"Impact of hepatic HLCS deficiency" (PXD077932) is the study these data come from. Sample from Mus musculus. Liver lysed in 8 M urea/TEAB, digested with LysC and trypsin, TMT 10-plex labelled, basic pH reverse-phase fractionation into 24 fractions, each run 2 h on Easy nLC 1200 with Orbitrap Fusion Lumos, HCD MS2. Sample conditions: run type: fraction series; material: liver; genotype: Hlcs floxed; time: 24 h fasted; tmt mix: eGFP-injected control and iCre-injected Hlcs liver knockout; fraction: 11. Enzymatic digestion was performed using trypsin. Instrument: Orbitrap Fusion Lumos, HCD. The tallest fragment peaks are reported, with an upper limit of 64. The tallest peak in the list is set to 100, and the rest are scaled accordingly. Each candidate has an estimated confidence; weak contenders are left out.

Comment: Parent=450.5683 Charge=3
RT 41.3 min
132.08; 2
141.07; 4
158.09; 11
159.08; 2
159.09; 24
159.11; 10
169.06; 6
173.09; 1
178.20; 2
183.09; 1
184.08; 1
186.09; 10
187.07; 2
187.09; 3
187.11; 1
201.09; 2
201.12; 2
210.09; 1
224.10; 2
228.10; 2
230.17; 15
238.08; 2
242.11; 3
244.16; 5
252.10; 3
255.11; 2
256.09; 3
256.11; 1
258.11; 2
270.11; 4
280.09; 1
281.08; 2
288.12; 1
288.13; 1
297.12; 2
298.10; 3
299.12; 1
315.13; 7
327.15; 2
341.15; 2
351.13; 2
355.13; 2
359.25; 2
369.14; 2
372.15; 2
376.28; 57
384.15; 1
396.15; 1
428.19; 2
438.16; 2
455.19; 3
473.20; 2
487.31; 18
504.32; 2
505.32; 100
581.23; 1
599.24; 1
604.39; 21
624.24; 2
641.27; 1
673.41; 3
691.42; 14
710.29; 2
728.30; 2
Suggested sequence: NAEGTWSVEK[TMT6plex] (99%)
Mods: a TMT 6/10/11-plex tag on K10 | Molecular formula: C56[13C]4H93N14[15N]O20 | Precursor mass error: +0.4 ppm | Backbone bonds with an ion: 8 of 9 | Protein: Methanethiol oxidase (Selenbp1, P17563) | Position in protein: 280-289 | Organism: Mus musculus | Precursor neutral mass: 1348.683 Da | Stretches of unproven order: N1-A2
Matched peaks: 376.28 y1, 505.32 y2, 604.39 y3, 691.42 y4, 186.09 b2, 315.13 b3, 372.15 b4, 473.20 b5, 359.25 y1-NH3, 487.31 y2-H2O, 244.16 y2-H2O++, 673.41 y4-H2O, 169.06 b2-NH3, 297.12 b3-H2O, 298.10 b3-NH3, 355.13 b4-NH3, 455.19 b5-H2O, 641.27 b6-H2O, 728.30 b7-H2O, 158.09 a2, 141.07 int. GT-H2O, 159.08 int. GT, 159.11 int. SV-CO, 173.09 int. AE-CO, 187.07 int. EG, 187.11 int. SV, 201.09 int. AE, 258.11 int. AEG, 270.11 int. EGT-H2O, 288.12 int. EGT, 288.13 int. TW, 159.09 imm(W), 230.17 cleaved tag